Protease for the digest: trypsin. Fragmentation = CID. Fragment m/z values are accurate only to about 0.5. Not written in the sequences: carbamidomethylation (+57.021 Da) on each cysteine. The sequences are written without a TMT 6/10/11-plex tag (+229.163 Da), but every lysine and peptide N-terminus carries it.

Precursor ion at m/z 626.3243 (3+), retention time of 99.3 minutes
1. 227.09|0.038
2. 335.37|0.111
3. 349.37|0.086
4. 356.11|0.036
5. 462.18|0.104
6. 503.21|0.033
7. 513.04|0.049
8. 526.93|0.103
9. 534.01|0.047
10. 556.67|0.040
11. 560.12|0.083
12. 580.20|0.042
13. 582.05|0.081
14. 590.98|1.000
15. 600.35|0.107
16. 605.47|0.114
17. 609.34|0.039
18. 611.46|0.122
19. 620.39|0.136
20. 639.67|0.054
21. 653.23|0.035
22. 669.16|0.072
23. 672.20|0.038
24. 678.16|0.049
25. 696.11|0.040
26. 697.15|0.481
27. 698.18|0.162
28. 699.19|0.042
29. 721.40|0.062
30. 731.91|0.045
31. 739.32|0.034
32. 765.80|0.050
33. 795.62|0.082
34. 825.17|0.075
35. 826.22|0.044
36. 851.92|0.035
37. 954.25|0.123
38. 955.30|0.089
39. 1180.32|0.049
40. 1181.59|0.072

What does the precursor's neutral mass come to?
It comes to 1875.951 Da, via (m/z − 1.00728) × 3.

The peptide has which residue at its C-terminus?
Arginine (R)

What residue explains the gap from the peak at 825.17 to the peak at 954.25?
The gap comes to 129.08. The residue that fits is glutamate (E), residue mass 129.04.

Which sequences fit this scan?
CLGHPEEFYNLLR (confidence 99%)

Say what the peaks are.
y5 (678.16); y6 (825.17); y7 (954.25); y9 (1180.32); b2 (503.21); b3 (560.12); b4 (697.15); b4²⁺ (349.37); b6²⁺ (462.18); b7²⁺ (526.93); b8²⁺ (600.35); b11²⁺ (795.62); b12²⁺ (851.92); a4 (669.16); y9-NH3²⁺ or y9-H2O²⁺ (582.05); y9²⁺ or b8-H2O²⁺ (590.98); prec-H2O³⁺ (620.39); b4 isotope (698.18); y6 isotope (826.22); y7 isotope (955.30)

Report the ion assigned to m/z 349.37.
m/z 349.37 is due to b4²⁺, that is, the first 4 residues (CLGH), charge 2+.